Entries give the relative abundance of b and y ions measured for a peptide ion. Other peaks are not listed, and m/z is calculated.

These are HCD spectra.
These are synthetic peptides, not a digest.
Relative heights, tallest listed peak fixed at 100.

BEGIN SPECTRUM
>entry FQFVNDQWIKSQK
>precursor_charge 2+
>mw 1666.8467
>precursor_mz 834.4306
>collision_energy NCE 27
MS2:
147.113=8 <y1> / 275.171=6 <y2> / 276.134=100 <b2>
362.203=37 <y3> / 423.203=55 <b3> / 490.298=37 <y4>
522.271=11 <b4> / 573.799=4 <y9++> / 603.382=14 <y5>
623.333=8 <y10++> / 696.867=54 <y11++> / 751.341=10 <b6>
760.896=13 <y12++> / 789.462=11 <y6> / 917.520=18 <y7>
1032.547=15 <y8> / 1065.479=7 <b8> / 1146.590=57 <y9>
1178.563=8 <b9> / 1245.659=35 <y10> / 1392.727=54 <y11>
1521.749=4 <b12>
END SPECTRUM

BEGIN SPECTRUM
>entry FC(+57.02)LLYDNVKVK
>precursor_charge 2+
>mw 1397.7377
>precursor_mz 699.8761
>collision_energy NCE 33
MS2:
147.113=13 <y1> / 246.181=9 <y2> / 308.106=100 <b2>
374.276=21 <y3> / 421.190=46 <b3> / 433.243=2 <y7++>
473.345=5 <y4> / 489.785=2 <y8++> / 534.274=5 <b4>
546.327=1 <y9++> / 577.289=4 <b9++> / 587.388=15 <y5>
626.342=12 <y10++> / 702.414=22 <y6> / 865.478=68 <y7>
978.562=60 <y8> / 1091.646=53 <y9> / 1251.677=4 <y10>
END SPECTRUM

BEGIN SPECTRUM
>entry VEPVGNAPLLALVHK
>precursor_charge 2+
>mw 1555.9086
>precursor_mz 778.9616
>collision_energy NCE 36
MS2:
147.113=17 <y1> / 229.118=48 <b2> / 284.172=73 <y2>
326.171=13 <b3> / 383.240=31 <y3> / 445.795=9 <y8++>
496.324=24 <y4> / 567.361=30 <y5> / 664.906=11 <y13++>
680.445=22 <y6> / 793.529=8 <y7> / 890.582=100 <y8>
961.619=18 <y9> / 1075.662=14 <y10> / 1132.684=76 <y11>
1231.752=16 <y12> / 1328.805=17 <y13>
END SPECTRUM

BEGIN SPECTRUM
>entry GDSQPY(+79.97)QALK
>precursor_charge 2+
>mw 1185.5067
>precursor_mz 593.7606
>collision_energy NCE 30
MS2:
147.113=5 <y1> / 173.056=9 <b2> / 260.088=5 <b3>
260.197=2 <y2> / 331.234=2 <y3> / 388.146=2 <b4>
400.191=14 <y6++> / 459.293=3 <y4> / 702.322=4 <y5>
799.375=100 <y6> / 1014.466=2 <y8>
END SPECTRUM

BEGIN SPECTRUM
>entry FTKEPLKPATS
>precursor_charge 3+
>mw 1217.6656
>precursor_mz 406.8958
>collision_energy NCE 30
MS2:
106.050=100 <y1> / 207.098=14 <y2> / 249.123=17 <b2>
253.634=4 <b4++> / 302.160=14 <b5++> / 375.187=19 <y4>
377.218=16 <b3> / 503.282=28 <y5> / 506.261=56 <b4>
506.795=9 <b9++> / 603.314=7 <b5> / 616.366=6 <y6>
713.419=14 <y7> / 716.398=11 <b6> / 842.462=5 <y8>
844.493=6 <b7>
END SPECTRUM

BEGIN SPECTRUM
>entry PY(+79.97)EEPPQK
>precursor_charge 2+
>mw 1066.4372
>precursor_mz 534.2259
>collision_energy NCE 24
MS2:
147.113=21 <y1> / 275.171=6 <y2> / 341.090=14 <b2>
372.224=9 <y3> / 469.277=80 <y4> / 470.132=12 <b3>
598.320=5 <y5> / 599.175=100 <b4> / 696.228=27 <b5>
727.362=13 <y6> / 793.280=5 <b6> / 921.339=26 <b7>
970.392=13 <y7>
END SPECTRUM

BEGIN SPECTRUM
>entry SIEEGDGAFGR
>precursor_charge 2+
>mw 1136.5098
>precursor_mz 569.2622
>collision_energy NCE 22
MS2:
175.119=2 <y1> / 201.123=100 <b2> / 232.140=20 <y2>
330.166=36 <b3> / 340.162=2 <y7++> / 379.209=28 <y3>
450.246=7 <y4> / 459.209=20 <b4> / 469.204=59 <y9++>
507.267=27 <y5> / 516.230=4 <b5> / 525.746=6 <y10++>
622.294=14 <y6> / 631.257=5 <b6> / 679.316=56 <y7>
688.278=3 <b7> / 759.316=3 <b8> / 808.358=49 <y8>
906.384=2 <b9> / 937.401=93 <y9>
END SPECTRUM

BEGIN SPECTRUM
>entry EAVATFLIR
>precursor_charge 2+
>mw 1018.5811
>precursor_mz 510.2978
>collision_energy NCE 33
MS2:
175.119=18 <y1> / 201.087=29 <b2> / 288.203=13 <y2>
300.155=7 <b3> / 401.287=17 <y3> / 548.355=45 <y4>
649.403=73 <y5> / 720.440=100 <y6> / 819.509=36 <y7>
890.546=3 <y8>
END SPECTRUM